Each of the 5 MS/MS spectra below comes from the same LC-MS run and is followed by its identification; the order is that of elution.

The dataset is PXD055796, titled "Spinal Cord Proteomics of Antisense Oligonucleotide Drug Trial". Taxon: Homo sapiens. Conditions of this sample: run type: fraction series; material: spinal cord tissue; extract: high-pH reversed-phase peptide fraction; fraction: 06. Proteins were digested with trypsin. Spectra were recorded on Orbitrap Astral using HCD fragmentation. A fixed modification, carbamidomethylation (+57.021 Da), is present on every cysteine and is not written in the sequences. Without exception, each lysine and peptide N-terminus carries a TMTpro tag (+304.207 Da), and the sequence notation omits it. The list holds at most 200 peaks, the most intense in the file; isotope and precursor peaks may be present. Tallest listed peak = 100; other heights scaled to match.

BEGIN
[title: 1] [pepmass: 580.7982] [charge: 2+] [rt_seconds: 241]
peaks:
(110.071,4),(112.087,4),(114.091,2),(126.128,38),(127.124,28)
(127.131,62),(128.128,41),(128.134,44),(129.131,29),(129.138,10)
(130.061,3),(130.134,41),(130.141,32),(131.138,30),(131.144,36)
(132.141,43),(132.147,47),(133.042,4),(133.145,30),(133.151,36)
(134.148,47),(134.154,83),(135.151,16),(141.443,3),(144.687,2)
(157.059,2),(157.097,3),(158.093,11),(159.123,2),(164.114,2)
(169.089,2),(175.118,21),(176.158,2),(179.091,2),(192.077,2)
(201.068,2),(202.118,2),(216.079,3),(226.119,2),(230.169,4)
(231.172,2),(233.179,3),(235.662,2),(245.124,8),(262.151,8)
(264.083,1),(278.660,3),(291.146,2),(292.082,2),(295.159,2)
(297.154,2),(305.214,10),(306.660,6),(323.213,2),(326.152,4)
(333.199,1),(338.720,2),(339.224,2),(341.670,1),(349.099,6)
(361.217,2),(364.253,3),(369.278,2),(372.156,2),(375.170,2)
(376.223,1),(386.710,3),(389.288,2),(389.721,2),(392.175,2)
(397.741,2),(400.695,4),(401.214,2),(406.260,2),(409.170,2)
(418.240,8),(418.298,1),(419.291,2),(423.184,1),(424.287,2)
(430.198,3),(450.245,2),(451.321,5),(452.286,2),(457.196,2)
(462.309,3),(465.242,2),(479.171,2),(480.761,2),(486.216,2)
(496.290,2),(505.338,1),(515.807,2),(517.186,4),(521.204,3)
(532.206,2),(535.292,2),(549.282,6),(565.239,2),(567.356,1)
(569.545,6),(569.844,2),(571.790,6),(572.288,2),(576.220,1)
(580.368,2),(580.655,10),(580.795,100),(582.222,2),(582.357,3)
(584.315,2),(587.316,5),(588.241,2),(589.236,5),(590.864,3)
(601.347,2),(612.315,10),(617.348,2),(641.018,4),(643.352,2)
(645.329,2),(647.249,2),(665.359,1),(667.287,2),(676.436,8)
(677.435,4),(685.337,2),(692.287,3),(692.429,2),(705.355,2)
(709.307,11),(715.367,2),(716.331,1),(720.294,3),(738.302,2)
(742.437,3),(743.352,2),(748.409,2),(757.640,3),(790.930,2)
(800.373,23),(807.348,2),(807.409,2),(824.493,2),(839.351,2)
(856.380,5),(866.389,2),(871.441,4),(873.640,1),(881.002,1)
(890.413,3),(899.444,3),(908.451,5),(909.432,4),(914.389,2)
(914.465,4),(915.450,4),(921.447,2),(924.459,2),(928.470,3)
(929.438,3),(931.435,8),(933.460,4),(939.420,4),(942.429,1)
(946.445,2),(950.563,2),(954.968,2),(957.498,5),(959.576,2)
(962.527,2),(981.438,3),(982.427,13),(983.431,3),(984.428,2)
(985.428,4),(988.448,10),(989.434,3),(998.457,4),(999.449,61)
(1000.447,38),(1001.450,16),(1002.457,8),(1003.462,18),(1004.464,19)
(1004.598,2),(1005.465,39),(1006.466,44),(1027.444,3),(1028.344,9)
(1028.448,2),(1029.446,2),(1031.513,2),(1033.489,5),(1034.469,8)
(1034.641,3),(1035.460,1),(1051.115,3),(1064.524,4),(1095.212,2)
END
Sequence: FCMGVSR - secure
Share of listed intensity explained: 59% | Order not shown by the fragments: none
Peak assignments:
y1+ 175.118
y2+ 262.151
y3+ 361.217
y4+ 418.240
y5+ 549.282
y6+ 709.307
b1+ 452.286
b2+ 612.315
b3+ 743.352
b4+ 800.373
b5+ 899.444
y1-NH3+ 158.093
y2-NH3+ 245.124
y4-NH3+ 401.214
y6-NH3+ 692.287
a1+ 424.287
a2+ 584.315
parent-H2O++ 571.790
parent++ 580.795
int. CMG 349.099
int. MGVS 375.170
immonium R-NH3 112.087
immonium C(cam) 133.042
cleaved tag 305.214
tag reporter 126.128
tag reporter 127.124
tag reporter 127.131
tag reporter 128.128
tag reporter 128.134
tag reporter 129.131
tag reporter 129.138
tag reporter 130.134
tag reporter 130.141
tag reporter 131.138
tag reporter 131.144
tag reporter 132.141
tag reporter 132.147
tag reporter 133.145
tag reporter 133.151
tag reporter 134.148
tag reporter 134.154
tag reporter 135.151
parent-H2O++ isotope 572.288

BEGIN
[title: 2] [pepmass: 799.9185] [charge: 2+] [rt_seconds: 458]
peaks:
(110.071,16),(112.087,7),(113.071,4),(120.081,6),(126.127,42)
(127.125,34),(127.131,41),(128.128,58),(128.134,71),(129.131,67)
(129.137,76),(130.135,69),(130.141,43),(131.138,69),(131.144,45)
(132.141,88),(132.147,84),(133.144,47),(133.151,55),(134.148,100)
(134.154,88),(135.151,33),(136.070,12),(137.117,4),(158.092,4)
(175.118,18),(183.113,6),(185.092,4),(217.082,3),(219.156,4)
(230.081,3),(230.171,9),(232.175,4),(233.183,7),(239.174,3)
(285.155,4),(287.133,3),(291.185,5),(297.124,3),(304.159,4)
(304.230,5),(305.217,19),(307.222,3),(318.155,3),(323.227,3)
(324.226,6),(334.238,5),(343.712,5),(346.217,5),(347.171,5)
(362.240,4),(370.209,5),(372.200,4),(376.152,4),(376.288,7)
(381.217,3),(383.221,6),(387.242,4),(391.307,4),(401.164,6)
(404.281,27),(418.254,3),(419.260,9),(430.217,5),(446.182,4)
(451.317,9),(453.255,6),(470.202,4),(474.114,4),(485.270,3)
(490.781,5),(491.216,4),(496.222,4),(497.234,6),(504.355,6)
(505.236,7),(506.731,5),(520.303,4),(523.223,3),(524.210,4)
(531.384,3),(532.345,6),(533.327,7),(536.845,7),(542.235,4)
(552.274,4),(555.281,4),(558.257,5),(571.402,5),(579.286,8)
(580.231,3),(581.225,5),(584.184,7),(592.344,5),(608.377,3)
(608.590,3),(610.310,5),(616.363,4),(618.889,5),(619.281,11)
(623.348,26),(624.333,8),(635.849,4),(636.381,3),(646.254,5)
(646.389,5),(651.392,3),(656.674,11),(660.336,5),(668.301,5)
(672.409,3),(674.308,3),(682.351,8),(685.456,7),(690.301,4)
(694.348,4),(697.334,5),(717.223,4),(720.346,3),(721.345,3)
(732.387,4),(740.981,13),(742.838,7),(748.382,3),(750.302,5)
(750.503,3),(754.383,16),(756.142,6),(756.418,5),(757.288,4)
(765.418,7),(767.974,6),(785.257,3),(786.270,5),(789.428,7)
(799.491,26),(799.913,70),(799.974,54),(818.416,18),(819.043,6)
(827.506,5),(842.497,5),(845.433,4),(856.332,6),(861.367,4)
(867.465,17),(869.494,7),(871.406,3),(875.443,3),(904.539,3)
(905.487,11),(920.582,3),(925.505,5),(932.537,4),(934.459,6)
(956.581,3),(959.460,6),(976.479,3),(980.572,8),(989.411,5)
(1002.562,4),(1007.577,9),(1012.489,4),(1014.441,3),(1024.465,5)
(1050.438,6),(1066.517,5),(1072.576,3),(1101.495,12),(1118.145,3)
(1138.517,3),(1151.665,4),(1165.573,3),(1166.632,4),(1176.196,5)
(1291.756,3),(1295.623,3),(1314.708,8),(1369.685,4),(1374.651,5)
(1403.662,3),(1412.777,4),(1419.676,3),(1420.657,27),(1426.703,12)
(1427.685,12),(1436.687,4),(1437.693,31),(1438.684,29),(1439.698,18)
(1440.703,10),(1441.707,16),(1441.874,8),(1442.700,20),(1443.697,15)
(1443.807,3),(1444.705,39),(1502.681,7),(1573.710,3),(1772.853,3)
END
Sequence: GFNMLINGGSER - secure
Share of listed intensity explained: 56% | Order not shown by the fragments: F2-N3, G8-S10
Peak assignments:
y1+ 175.118
y2+ 304.159
y5+ 505.236
y6+ 619.281
y8+ 845.433
y9+ 976.479
b1+ 362.240
b3+ 623.348
b4+ 754.383
b5+ 867.465
b6+ 980.572
y1-NH3+ 158.092
y2-NH3+ 287.133
y9-NH3+ 959.460
y11-H2O++ 610.310
a1+ 334.238
parent++ 799.913
immonium R-NH3 112.087
immonium F 120.081
cleaved tag 305.217
tag reporter 126.127
tag reporter 127.125
tag reporter 127.131
tag reporter 128.128
tag reporter 128.134
tag reporter 129.131
tag reporter 129.137
tag reporter 130.135
tag reporter 130.141
tag reporter 131.138
tag reporter 131.144
tag reporter 132.141
tag reporter 132.147
tag reporter 133.144
tag reporter 133.151
tag reporter 134.148
tag reporter 134.154
tag reporter 135.151

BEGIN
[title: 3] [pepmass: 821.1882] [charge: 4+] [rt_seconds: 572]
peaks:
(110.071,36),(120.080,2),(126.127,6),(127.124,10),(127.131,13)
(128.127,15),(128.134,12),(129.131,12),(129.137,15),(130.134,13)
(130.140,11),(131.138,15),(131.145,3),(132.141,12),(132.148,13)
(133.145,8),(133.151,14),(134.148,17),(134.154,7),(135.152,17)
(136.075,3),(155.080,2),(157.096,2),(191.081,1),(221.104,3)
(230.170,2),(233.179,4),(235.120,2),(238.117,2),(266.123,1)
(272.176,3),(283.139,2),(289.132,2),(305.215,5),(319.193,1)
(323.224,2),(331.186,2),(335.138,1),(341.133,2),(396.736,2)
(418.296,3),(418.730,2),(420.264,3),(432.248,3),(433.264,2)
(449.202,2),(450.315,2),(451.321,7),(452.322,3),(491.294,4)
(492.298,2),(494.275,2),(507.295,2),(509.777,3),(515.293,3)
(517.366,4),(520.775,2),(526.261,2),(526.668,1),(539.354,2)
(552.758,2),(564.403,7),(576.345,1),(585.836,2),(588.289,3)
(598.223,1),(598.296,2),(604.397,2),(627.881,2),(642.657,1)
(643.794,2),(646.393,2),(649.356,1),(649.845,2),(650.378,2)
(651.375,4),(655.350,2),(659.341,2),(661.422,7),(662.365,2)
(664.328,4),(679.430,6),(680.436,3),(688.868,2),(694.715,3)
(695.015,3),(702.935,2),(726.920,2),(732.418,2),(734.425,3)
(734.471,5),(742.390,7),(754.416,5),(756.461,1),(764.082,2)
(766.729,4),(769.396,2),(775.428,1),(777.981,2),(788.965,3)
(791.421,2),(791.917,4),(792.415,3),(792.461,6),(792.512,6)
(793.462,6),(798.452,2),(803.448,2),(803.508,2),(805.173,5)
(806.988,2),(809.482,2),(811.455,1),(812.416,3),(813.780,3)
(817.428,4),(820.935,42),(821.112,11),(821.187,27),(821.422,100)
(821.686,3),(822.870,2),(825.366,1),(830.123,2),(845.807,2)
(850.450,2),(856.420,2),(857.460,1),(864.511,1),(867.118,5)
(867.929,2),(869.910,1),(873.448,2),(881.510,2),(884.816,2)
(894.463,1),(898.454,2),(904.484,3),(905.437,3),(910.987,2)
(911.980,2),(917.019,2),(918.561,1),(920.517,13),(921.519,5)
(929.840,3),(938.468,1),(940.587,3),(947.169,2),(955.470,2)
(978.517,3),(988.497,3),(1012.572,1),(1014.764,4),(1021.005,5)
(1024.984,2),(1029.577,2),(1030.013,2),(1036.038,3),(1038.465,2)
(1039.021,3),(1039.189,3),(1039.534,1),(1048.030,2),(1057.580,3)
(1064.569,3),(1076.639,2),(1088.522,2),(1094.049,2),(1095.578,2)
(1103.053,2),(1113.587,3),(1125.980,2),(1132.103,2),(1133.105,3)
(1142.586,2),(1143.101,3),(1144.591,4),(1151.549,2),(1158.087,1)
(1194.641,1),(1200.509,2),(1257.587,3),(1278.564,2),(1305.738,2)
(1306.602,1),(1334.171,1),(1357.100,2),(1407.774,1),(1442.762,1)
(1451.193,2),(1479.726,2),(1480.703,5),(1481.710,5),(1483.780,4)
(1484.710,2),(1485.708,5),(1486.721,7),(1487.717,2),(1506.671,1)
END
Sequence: LVSGMQHPGSAGGVYETTQHFIDIK with an M+1 precursor - secure
Share of listed intensity explained: 51% | Order not shown by the fragments: P8-S10, A11-G13, E16-T17, H20-F21
Peak assignments:
y1+ 451.321
y2+ 564.403
y3+ 679.430
y4+ 792.512
y6+ 1076.639
y8+ 1305.738
b1+ 418.296
b2+ 517.366
b3+ 604.397
b4+ 661.422
b5+ 792.461
b6+ 920.517
b7+ 1057.580
b10++ 649.845
b13+ 1483.780
b13++ 742.390
b14++ 791.917
b15++ 873.448
b17++ 988.497
b18++ 1039.021
b19++ 1103.053
b7-NH3++ 520.775
b9-NH3+ 1194.641
b18-H2O++ 1030.013
b19-H2O++ 1094.049
a7+ 1029.577
parent++++ 820.935
int. GVYE 449.202
immonium H 110.071
immonium F 120.080
immonium Y 136.075
cleaved tag 305.215
tag reporter 126.127
tag reporter 127.124
tag reporter 127.131
tag reporter 128.127
tag reporter 128.134
tag reporter 129.131
tag reporter 129.137
tag reporter 130.134
tag reporter 130.140
tag reporter 131.138
tag reporter 131.145
tag reporter 132.141
tag reporter 132.148
tag reporter 133.145
tag reporter 133.151
tag reporter 134.148
tag reporter 134.154
tag reporter 135.152
y1+ isotope 452.322
y3+ isotope 680.436
b14++ isotope 792.415
b5+ isotope 793.462
parent++++ isotope 821.187
b6+ isotope 921.519

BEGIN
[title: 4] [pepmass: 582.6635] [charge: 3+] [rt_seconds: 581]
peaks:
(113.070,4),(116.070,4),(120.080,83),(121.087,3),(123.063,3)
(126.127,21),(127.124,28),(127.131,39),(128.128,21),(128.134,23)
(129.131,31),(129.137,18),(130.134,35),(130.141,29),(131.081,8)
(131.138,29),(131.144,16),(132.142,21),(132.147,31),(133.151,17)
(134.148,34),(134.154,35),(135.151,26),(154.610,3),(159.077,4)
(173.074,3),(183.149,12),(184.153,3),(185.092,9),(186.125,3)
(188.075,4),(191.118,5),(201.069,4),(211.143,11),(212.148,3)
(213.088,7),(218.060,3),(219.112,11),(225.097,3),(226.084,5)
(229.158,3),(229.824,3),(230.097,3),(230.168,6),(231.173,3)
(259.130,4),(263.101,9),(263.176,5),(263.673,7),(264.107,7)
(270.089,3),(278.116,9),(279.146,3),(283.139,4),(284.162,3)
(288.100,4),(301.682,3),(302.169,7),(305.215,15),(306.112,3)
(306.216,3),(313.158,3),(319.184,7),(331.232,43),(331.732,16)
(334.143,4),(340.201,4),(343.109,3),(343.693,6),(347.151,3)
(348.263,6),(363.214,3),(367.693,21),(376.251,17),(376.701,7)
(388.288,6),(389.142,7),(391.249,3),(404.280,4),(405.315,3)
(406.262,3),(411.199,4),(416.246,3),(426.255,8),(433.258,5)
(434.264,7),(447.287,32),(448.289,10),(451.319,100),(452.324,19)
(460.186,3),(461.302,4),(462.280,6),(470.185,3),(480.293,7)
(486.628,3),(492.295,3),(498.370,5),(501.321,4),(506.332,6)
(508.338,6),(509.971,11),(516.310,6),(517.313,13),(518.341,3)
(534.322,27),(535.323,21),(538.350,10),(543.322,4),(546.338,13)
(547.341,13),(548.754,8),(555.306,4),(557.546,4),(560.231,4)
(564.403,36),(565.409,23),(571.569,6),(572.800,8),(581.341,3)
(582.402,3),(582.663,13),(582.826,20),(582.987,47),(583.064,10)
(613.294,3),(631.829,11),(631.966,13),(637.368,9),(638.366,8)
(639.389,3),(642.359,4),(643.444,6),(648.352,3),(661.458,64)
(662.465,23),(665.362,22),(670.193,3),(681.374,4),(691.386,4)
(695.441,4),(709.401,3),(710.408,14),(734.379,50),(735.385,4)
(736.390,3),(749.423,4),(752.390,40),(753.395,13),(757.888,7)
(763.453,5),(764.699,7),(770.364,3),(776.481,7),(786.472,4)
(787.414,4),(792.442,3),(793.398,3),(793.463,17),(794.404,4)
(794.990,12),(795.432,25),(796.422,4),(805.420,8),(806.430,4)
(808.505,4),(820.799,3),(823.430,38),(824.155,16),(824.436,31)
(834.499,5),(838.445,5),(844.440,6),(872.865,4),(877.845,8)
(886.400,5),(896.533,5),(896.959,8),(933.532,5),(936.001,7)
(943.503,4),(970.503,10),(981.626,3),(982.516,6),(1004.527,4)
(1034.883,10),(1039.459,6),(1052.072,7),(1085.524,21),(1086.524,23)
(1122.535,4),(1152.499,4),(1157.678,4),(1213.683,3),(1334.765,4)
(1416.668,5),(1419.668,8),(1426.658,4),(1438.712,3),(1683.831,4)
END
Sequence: AASMSAFDPLK - secure
Share of listed intensity explained: 64% | Order not shown by the fragments: none
Peak assignments:
y1+ 451.319
y2+ 564.403
y3+ 661.458
y3++ 331.232
y4+ 776.481
y5++ 462.280
b1+ 376.251
b2+ 447.287
b3+ 534.322
b4+ 665.362
b5+ 752.390
b6+ 823.430
b7+ 970.503
b8+ 1085.524
y3-H2O+ 643.444
b3-H2O+ 516.310
b5-H2O+ 734.379
b6-H2O+ 805.420
a3+ 506.332
a4+ 637.368
a6+ 795.432
parent+++ 582.663
int. AS-CO 131.081
int. AS 159.077
int. PL-CO 183.149
int. DP-CO 185.092
int. AF-CO 191.118
int. PL 211.143
int. DP 213.088
int. AF 219.112
int. FD 263.101
int. SMS-H2O 288.100
int. SMS 306.112
immonium F 120.080
cleaved tag 305.215
tag reporter 126.127
tag reporter 127.124
tag reporter 127.131
tag reporter 128.128
tag reporter 128.134
tag reporter 129.131
tag reporter 129.137
tag reporter 130.134
tag reporter 130.141
tag reporter 131.138
tag reporter 131.144
tag reporter 132.142
tag reporter 132.147
tag reporter 133.151
tag reporter 134.148
tag reporter 134.154
tag reporter 135.151
int. PL-CO isotope 184.153
int. PL isotope 212.148
cleaved tag isotope 306.216
y3++ isotope 331.732
b2+ isotope 448.289
y1+ isotope 452.324
y2+ isotope 565.409
a4+ isotope 638.366
y3+ isotope 662.465
b5-H2O+ isotope 735.385
b5-H2O+ 2nd isotope 736.390
b5+ isotope 753.395
b6-H2O+ isotope 806.430
b6+ isotope 824.436
b8+ isotope 1086.524

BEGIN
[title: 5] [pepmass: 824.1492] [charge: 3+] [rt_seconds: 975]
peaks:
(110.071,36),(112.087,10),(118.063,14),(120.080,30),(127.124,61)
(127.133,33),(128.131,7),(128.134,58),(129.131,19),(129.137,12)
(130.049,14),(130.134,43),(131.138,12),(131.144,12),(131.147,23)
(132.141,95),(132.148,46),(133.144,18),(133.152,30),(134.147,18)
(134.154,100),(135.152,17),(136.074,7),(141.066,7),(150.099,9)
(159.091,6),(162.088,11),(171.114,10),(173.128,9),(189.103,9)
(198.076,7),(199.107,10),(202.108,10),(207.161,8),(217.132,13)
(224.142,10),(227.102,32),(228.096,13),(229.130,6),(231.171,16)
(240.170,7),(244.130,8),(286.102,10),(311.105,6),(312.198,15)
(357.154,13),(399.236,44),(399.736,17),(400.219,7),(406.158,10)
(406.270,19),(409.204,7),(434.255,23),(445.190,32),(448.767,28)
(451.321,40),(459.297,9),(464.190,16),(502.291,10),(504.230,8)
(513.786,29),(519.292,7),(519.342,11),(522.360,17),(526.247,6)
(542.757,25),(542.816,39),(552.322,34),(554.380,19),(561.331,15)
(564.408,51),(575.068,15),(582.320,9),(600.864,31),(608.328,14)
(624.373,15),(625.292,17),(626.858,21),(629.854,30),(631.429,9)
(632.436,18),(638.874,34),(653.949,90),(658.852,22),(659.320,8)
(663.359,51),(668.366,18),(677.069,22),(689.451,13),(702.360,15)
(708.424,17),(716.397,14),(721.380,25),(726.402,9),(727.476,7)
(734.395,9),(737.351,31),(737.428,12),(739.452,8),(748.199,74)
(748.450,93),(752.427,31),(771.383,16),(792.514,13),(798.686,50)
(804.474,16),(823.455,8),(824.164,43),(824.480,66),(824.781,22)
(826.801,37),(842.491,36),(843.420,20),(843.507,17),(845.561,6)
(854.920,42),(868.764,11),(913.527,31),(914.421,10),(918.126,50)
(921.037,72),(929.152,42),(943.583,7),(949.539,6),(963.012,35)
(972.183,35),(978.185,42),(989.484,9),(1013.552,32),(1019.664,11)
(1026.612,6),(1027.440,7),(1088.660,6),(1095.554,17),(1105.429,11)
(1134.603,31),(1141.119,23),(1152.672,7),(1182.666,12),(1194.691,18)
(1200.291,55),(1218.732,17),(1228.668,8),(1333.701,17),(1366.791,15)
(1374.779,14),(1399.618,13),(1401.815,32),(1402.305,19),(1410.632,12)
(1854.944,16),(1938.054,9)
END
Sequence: TILGDITSIPELADYIK - probable
Share of listed intensity explained: 28% | Order not shown by the fragments: I6-I9, P10-E11
Peak assignments:
y1+ 451.321
y2+ 564.408
y3+ 727.476
y4+ 842.491
y5+ 913.527
y6+ 1026.612
y8++ 626.858
b1+ 406.270
b2+ 519.342
b3+ 632.436
b4+ 689.451
b5+ 804.474
b9+ 1218.732
y4-H2O+ 824.480
immonium Y 136.074
tag reporter 127.124
tag reporter 127.133
tag reporter 128.131
tag reporter 128.134
tag reporter 129.131
tag reporter 129.137
tag reporter 130.134
tag reporter 131.138
tag reporter 131.144
tag reporter 131.147
tag reporter 132.141
tag reporter 132.148
tag reporter 133.144
tag reporter 133.152
tag reporter 134.147
tag reporter 134.154
tag reporter 135.152